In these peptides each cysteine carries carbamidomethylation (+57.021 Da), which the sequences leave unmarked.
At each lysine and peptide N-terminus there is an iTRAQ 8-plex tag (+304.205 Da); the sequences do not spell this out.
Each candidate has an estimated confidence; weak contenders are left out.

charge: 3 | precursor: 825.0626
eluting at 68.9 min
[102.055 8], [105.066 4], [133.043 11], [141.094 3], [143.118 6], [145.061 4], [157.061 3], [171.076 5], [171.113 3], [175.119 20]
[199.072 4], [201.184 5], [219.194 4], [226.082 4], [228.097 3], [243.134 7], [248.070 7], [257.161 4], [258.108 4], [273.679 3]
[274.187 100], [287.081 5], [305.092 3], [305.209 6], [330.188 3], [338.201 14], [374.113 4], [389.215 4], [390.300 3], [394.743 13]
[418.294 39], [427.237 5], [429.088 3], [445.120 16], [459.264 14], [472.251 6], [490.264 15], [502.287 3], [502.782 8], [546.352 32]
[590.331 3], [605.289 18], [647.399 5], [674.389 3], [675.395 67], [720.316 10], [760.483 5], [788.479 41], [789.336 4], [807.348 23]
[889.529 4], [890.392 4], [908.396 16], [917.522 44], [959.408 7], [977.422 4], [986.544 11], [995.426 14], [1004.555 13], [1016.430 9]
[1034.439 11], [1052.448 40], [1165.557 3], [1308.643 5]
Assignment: LQELESCSGLGSTSDDTDVR (prob. 0.99)
Molecular formula: C92[13C]7H165N28[15N]O42S
Precursor error: +2.7 ppm
Explained intensity: 81%
Bonds covered: 17 of 19
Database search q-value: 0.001
From protein: GTPase activating protein and VPS9 domains 1 (Gapvd1, A0A8I5Y674)
Residues: 762-781
Peak annotations: 175.119 [y1], 274.187 [y2], 389.215 [y3], 490.264 [y4], 605.289 [y5], 720.316 [y6], 807.348 [y7], 908.396 [y8], 995.426 [y9], 1052.448 [y10], 418.294 [b1], 546.352 [b2], 675.395 [b3], 788.479 [b4], 917.522 [b5], 1004.555 [b6], 1308.643 [b9], 257.161 [y2-NH3], 472.251 [y4-H2O], 789.336 [y7-H2O], 890.392 [y8-H2O], 977.422 [y9-H2O], 1034.439 [y10-H2O], 986.544 [b6-H2O], 390.300 [a1], 647.399 [a3], 760.483 [a4], 889.529 [a5], 143.118 [internal GL-CO], 145.061 [internal SG], 171.113 [internal GL], 243.134 [internal EL], 248.070 [internal SC], 258.108 [internal QE], 287.081 [internal CSG-H2O], 305.092 [internal CSG], 102.055 [imm E], 133.043 [imm C(cam)], 305.209 [intact tag]

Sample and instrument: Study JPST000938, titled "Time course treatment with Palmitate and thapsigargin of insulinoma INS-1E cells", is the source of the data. The sample derives from Rattus rattus. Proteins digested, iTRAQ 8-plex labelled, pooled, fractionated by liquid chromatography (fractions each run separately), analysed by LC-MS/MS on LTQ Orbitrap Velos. Proteins were proteolysed with trypsin. Recorded with HCD fragmentation (instrument: LTQ Orbitrap Velos).